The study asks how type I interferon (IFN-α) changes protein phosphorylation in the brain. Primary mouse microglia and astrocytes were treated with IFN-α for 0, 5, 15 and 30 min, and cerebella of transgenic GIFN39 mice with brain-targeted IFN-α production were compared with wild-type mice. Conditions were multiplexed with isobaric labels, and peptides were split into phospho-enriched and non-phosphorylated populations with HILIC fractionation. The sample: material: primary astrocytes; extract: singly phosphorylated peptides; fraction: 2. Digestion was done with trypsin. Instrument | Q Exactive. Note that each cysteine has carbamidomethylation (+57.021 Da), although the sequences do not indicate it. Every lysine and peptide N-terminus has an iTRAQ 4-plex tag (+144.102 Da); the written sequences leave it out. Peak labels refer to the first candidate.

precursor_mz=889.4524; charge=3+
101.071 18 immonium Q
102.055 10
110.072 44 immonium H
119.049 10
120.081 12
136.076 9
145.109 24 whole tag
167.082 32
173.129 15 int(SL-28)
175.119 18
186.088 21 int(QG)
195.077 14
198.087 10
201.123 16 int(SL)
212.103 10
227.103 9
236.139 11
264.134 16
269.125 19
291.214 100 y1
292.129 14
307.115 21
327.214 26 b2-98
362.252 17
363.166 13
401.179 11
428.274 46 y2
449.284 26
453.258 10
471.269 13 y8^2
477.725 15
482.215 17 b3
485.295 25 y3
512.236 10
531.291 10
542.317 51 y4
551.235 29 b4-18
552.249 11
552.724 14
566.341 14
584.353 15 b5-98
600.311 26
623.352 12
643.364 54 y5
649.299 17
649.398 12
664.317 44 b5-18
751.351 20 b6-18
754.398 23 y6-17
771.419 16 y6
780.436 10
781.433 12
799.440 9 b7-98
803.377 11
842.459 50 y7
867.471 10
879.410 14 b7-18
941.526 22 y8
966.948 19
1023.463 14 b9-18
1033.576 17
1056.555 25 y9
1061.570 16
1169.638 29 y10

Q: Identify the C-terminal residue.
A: The residue is lysine (K).

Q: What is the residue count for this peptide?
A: A total of 24 residues.

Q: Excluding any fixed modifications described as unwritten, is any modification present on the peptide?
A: Yes. On the peptide: phosphorylation on S1.

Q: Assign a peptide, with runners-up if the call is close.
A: S(ph)LGSLSQGSANATVLDVAQTGGHK
Match probability: 0.99

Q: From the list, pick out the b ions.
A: b3.

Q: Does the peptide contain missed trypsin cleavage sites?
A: None present.

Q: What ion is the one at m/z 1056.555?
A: Identity of m/z 1056.555: y9 - the last 9 residues (DVAQTGGHK), charge 1+.